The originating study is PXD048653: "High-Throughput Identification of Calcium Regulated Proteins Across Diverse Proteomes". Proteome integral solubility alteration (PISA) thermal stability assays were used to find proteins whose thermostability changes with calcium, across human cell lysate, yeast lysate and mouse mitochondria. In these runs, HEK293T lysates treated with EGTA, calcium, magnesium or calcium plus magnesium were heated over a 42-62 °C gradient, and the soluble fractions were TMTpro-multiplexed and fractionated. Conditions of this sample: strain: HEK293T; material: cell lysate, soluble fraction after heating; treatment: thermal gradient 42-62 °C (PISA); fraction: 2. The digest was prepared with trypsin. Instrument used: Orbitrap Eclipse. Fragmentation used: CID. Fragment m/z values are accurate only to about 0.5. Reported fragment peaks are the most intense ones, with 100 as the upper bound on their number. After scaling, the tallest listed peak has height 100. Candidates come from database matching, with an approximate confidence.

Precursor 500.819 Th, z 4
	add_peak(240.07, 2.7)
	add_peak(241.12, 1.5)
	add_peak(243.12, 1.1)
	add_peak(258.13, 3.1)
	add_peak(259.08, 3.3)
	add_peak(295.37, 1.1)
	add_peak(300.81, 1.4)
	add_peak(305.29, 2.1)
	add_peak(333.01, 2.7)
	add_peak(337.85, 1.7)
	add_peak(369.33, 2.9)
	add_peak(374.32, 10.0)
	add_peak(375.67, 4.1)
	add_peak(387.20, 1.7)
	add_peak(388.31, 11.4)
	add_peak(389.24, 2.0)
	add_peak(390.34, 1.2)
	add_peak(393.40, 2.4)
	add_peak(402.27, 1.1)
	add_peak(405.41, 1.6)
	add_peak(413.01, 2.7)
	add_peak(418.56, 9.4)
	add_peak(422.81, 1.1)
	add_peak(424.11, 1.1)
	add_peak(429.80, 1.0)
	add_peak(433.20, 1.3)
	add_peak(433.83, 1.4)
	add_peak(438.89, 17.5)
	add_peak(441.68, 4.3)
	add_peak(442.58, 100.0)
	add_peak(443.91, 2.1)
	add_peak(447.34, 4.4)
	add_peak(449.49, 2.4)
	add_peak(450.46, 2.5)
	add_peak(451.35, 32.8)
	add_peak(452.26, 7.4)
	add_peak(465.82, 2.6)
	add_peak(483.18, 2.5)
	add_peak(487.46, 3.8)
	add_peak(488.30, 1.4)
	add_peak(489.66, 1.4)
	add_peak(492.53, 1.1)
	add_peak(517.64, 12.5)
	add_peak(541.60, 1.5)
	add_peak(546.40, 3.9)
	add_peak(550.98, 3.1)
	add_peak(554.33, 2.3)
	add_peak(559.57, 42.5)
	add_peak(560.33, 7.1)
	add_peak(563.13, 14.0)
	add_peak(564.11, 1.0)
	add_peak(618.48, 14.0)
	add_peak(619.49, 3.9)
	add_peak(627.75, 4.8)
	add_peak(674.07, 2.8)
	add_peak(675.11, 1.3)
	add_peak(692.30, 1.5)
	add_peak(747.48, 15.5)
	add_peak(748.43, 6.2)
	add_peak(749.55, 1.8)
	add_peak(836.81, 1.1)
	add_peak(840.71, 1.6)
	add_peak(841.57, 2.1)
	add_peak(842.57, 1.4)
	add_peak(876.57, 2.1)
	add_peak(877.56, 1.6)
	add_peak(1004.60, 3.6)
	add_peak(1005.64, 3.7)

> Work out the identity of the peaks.
374.32 -> b4++ | 418.56 -> y5+++ or b1 | 438.89 -> b5++ | 442.58 -> y2++ | 451.35 -> y1 | 452.26 -> y1 M+1 | 559.57 -> b7++ | 563.13 -> y4++ | 618.48 -> b3 | 619.49 -> b3 M+1 | 747.48 -> b4 | 876.57 -> b5 | 1004.60 -> b6

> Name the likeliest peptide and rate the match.
(tmtpro)-ISLEEQLK(tmtpro)K(tmtpro)
Confidence: 0.99

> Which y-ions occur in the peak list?
y1, y2 and y4.

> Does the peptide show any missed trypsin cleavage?
Yes, 1: after K8.

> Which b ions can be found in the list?
b3, b4, b5, b6 and b7.

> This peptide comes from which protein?
Rab GTPase-binding effector protein 1 (RABEP1, Q15276), residues 777 to 785.